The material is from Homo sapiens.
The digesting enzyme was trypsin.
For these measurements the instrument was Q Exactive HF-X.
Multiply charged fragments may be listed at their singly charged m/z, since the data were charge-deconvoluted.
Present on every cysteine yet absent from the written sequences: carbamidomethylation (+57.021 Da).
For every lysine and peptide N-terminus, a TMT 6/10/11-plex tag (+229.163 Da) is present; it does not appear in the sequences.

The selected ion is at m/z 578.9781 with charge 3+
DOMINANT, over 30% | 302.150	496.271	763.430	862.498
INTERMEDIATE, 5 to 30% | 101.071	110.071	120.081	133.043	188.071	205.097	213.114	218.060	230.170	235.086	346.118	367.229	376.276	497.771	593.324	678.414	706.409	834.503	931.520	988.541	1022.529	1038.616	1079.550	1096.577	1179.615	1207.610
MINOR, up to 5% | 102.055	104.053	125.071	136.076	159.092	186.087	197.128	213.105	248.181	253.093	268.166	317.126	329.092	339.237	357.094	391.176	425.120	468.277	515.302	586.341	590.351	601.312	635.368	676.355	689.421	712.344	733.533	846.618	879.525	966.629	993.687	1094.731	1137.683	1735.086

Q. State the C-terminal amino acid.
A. That is tryptophan (W).

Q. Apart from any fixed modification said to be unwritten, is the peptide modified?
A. No, there is none to report.

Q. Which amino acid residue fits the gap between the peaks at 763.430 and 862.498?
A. A difference of 99.068 is observed; it matches valine (V), residue mass 99.068.

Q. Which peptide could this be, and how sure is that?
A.
1) HEPIGVCGQIIPW - 0.99

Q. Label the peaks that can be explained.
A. immonium Q (101.071) | immonium E (102.055) | immonium H (110.071) | immonium C(cam) (133.043) | immonium W (159.092) | int. GQ (186.087) | y1 (205.097) | int. CG (218.060) | whole tag (230.170) | int. PIG (268.166) | y2 (302.150) | int. GVC (317.126) | a1 (339.237) | int. CGQ (346.118) | b1 (367.229) | a2 (468.277) | b2 (496.271) | b3 (593.324) | a4 (678.414) | b4 (706.409) | b5 (763.430) | a6 (834.503) | b6 (862.498) | b7 (1022.529) | b8 (1079.550) | a9 (1179.615) | b9 (1207.610)

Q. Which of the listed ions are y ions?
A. y1 and y2.

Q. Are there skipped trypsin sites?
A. Missed sites: 0.